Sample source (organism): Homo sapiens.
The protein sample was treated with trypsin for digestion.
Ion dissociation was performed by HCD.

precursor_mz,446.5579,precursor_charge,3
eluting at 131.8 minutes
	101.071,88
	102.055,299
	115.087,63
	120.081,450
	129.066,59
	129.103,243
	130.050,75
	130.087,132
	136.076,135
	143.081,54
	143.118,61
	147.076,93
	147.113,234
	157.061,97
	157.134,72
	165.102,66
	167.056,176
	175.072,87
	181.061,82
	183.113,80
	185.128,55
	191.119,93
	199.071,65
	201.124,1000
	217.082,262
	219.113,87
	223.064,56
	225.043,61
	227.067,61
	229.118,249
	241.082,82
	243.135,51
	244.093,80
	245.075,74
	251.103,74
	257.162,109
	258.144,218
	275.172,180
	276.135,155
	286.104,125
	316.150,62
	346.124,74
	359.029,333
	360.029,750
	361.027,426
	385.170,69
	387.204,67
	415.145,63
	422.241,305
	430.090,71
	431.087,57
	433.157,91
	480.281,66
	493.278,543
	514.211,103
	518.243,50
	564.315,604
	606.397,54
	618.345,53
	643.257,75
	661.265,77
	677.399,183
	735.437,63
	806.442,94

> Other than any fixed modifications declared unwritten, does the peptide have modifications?
No, none to report.

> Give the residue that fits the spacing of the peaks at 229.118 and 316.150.
The peaks are 87.032 apart, matching serine (S) with residue mass 87.032.

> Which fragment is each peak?
y1 +K at 147.11, y2 +Q at 275.17, y3 +F at 422.24, y4 +A at 493.28, y5 +A at 564.32, y6 +L at 677.40, y7 +E at 806.44, b2 +DL at 229.12, b3 +S at 316.15, b6 +SEE at 661.27, y1-H2O at 129.10, y1-NH3 at 130.09, y2-H2O at 257.16, y2-NH3 at 258.14, b4-H2O at 385.17, b5-H2O at 514.21, b6-H2O at 643.26, a2 at 201.12, int(AA-CO) at 115.09, int(AA) at 143.08, int(SS-CO) at 147.08, int(SS-H2O) at 157.06, int(LA-CO) at 157.13, int(SS) at 175.07, int(LA) at 185.13, int(AF-CO) at 191.12, int(SE-H2O) at 199.07, int(SE) at 217.08, int(AF) at 219.11, int(EL) at 243.14, int(FQ) at 276.14, int(SEE) at 346.12, int(SSEE) at 433.16, Q immonium at 101.07, E immonium at 102.06, F immonium at 120.08

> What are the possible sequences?
DLSSEELAAFQK - 99%